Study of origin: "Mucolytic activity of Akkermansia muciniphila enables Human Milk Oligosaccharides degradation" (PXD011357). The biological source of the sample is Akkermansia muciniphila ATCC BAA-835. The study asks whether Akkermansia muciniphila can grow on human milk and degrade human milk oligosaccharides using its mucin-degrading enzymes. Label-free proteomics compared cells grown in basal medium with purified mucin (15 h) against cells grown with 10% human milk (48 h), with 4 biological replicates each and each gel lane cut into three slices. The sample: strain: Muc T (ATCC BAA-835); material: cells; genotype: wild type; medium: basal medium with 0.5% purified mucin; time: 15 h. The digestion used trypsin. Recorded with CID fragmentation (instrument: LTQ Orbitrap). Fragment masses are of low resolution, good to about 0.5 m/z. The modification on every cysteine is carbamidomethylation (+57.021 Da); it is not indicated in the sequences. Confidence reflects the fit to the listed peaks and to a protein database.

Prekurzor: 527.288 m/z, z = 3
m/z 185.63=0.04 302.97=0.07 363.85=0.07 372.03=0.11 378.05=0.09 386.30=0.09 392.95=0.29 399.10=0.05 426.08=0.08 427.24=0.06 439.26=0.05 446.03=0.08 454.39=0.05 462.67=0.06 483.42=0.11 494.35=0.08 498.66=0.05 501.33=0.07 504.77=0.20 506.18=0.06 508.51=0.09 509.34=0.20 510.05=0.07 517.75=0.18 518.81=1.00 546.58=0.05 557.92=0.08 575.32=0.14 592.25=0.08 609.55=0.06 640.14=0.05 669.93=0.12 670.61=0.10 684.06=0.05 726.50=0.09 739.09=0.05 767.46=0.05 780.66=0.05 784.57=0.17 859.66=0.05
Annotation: no ion series assigned
Best candidate: not identified
Neutral mass: 1578.842 Da